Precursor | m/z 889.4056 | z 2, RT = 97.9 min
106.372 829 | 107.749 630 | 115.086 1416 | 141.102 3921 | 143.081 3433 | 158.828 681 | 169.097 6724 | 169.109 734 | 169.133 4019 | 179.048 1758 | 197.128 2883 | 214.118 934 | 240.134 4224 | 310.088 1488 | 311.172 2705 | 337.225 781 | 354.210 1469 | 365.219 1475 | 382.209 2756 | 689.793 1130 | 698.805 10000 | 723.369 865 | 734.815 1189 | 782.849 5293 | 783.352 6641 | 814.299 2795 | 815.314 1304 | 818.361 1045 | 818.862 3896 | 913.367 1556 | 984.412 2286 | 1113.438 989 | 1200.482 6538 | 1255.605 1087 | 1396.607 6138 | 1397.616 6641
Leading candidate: AAAPAPVSEAVC[+57.0215]RTSMC[+57.0215]
Conf.: 99%
Other contenders: none close
PTMs: carbamidomethylation on C12 and carbamidomethylation on C17
Chemical formula: C71H120N22O25S3
Source protein: Calpastatin (CAST, P20810)
Protein positions: 397-413
Taxon: Homo sapiens
Measured neutral mass: 1776.797 Da
Residues the ladder does not order: P6-V7, C12-S15
Matched peaks:
- 179.048: y1
- 310.088: y2
- 814.299: y6
- 913.367: y7
- 984.412: y8
- 1113.438: y9
- 1200.482: y10
- 1396.607: y12
- 698.805: y12++
- 782.849: y14++
- 818.361: y15++
- 143.081: b2
- 214.118: b3
- 311.172: b4
- 382.209: b5
- 689.793: y12-H2O++
- 115.086: a2
- 354.210: a5
- 141.102: internal-AP-CO
- 169.097: internal-AP
- 169.133: internal-PV-CO
- 197.128: internal-PV
- 240.134: internal-AAP
- 365.219: internal-PAPV
- 783.352: y14++ iso1
- 1397.616: y12 iso1

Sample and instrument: organism=Homo sapiens. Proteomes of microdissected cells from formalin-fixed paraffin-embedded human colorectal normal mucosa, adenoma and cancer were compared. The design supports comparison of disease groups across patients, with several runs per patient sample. Recorded for this sample: material: colorectal tissue, microdissected cells (FFPE); clinical group: adenoma. Note that fragmentation was by HCD.